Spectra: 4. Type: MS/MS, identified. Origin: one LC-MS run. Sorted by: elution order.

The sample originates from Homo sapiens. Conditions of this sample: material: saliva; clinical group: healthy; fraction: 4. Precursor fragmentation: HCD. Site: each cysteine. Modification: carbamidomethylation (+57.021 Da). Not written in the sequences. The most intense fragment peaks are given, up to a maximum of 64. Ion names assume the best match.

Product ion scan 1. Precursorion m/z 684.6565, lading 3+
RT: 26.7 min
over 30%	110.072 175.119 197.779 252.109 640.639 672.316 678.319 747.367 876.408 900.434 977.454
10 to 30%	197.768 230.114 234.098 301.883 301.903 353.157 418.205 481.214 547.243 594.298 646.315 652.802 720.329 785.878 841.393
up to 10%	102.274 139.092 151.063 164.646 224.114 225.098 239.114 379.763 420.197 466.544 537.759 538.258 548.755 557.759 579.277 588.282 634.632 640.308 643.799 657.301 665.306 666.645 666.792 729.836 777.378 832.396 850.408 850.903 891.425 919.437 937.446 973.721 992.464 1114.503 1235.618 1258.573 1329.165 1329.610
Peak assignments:
  175.119 y(1)+
  418.205 y(3)+
  547.243 y(4)+
  646.315 y(5)+
  747.367 y(6)+
  876.408 y(7)+
  977.454 y(8)+
  1114.503 y(9)+
  557.759 y(9)++
  1258.573 y(11)+
  1329.610 y(12)+
  665.306 y(12)++
  785.878 y(14)++
  900.434 y(16)++
  252.109 b(3)+
  353.157 b(4)+
  481.214 b(5)+
  594.298 b(6)+
  850.408 b(9)+
  937.446 b(10)+
  537.759 b(11)++
  588.282 b(12)++
  652.802 b(13)++
  548.755 y(9)-H2O++
  720.329 y(13)-H2O++
  841.393 y(15)-NH3++
  891.425 y(16)-H2O++
  234.098 b(3)-H2O+
  832.396 b(9)-H2O+
  919.437 b(10)-H2O+
  579.277 b(12)-H2O++
  643.799 b(13)-H2O++
  224.114 a(3)+
  678.319 precursor-H2O+++
  225.098 int. SH
  230.114 int. TQ
  239.114 int. HT
  110.072 imm. H
  538.258 b(11)++ isotope
Peptide matches:
- GGHTQIQAGSHTETVEQDR at M+1 (90%)
Molecular formula: C82H131N29O33
Intensity explained: 73%
Cleavages seen: 15 of 18
Protein match: Cornulin (CRNN, Q9UBG3)
Position in protein: 344-362

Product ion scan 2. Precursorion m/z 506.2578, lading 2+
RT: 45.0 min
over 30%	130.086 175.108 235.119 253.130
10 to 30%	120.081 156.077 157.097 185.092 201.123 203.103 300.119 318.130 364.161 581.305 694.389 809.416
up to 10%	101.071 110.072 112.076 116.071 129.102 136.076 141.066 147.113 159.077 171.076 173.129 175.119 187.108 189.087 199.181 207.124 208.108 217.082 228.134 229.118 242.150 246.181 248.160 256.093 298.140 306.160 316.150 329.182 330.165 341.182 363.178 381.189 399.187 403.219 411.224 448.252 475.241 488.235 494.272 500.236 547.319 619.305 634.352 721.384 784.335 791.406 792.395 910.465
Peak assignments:
  156.077 y(1)+
  253.130 y(2)+
  381.189 y(3)+
  494.272 y(4)+
  581.305 y(5)+
  694.389 y(6)+
  809.416 y(7)+
  910.465 y(8)+
  203.103 b(2)+
  318.130 b(3)+
  235.119 y(2)-H2O+
  363.178 y(3)-H2O+
  364.161 y(3)-NH3+
  791.406 y(7)-H2O+
  792.395 y(7)-NH3+
  185.092 b(2)-H2O+
  300.119 b(3)-H2O+
  500.236 b(5)-H2O+
  175.108 a(2)+
  173.129 int. LS-CO
  189.087 int. TD-CO
  201.123 int. LS
  217.082 int. TD
  229.118 int. DL
  242.150 int. IQ
  298.140 int. DLS-H2O
  316.150 int. DLS
  329.182 int. SIQ
  330.165 int. TDL
  101.071 imm. Q
  110.072 imm. H
Peptide matches:
- TTDLSIQPH (99%)
Molecular formula: C43H70N12O16
Intensity explained: 72%
Cleavages seen: 8 of 8
Protein match: Protein AHNAK2 (AHNAK2, Q8IVF2)
Position in protein: 3848-3856

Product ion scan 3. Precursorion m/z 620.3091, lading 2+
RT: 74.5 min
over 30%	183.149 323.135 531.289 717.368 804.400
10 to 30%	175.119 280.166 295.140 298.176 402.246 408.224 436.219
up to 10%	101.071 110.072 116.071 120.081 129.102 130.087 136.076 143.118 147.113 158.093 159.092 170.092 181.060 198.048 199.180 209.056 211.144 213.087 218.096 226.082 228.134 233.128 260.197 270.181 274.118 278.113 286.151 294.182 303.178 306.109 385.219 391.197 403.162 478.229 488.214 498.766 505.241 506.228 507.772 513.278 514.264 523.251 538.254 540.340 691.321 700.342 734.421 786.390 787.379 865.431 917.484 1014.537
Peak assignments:
  175.119 y(1)+
  303.178 y(2)+
  402.246 y(3)+
  531.289 y(4)+
  717.368 y(5)+
  804.400 y(6)+
  917.484 y(7)+
  1014.537 y(8)+
  507.772 y(8)++
  226.082 b(2)+
  323.135 b(3)+
  436.219 b(4)+
  523.251 b(5)+
  158.093 y(1)-NH3+
  286.151 y(2)-NH3+
  385.219 y(3)-NH3+
  513.278 y(4)-H2O+
  514.264 y(4)-NH3+
  700.342 y(5)-NH3+
  786.390 y(6)-H2O+
  787.379 y(6)-NH3+
  498.766 y(8)-H2O++
  209.056 b(2)-NH3+
  306.109 b(3)-NH3+
  505.241 b(5)-H2O+
  506.228 b(5)-NH3+
  691.321 b(6)-H2O+
  295.140 a(3)+
  408.224 a(4)+
  183.149 int. PI-CO
  211.144 int. PI
  228.134 int. VQ
  274.118 int. SW
  280.166 int. PIS-H2O
  298.176 int. PIS
  403.162 int. SWE
  101.071 imm. Q
  159.092 imm. W
Peptide matches:
- (-17.03)-QNPISWEVQR (99%)
Molecular formula: C55H82N16O17
Intensity explained: 85%
Cleavages seen: 8 of 9
Protein match: Dual oxidase 1 (DUOX1, Q9NRD9)
Position in protein: 22-31

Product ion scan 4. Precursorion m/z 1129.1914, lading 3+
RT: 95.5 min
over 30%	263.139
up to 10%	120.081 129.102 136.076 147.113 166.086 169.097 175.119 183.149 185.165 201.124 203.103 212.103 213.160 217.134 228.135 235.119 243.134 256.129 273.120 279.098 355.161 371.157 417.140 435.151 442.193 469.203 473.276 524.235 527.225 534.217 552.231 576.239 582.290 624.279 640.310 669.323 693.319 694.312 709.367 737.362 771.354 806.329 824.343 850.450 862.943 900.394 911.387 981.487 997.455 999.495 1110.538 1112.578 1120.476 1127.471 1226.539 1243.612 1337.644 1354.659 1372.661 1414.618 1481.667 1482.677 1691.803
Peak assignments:
  166.086 y(1)+
  263.139 y(2)+
  473.276 y(4)+
  999.495 y(8)+
  1112.578 y(9)+
  1243.612 y(10)+
  1372.661 y(11)+
  279.098 b(2)+
  552.231 b(5)+
  824.343 b(8)+
  981.487 y(8)-H2O+
  1354.659 y(11)-H2O+
  435.151 b(4)-H2O+
  534.217 b(5)-H2O+
  806.329 b(8)-H2O+
  1127.471 b(11)-H2O+
  1226.539 b(12)-H2O+
  1414.618 b(14)-H2O+
  524.235 a(5)+
  169.097 int. PA
  201.124 int. VT
  228.135 int. NI
  235.119 int. PH
  243.134 int. IE
  256.129 int. SPA
  273.120 int. SGQ
  355.161 int. PAAD
  469.203 int. PAADN
  527.225 int. PHYE
  582.290 int. PAADNI
  624.279 int. PHYEP
  737.362 int. PHYEPI
  120.081 imm. F
  136.076 imm. Y
Peptide matches:
- YDSSVSGQSSFVTSPAADNIEMLPHYEPIPF (90%)
Molecular formula: C152H221N35O51S
Intensity explained: 79%
Cleavages seen: 10 of 30
Protein match: OCIA domain-containing protein 1 (OCIAD1, Q9NX40)
Position in protein: 134-164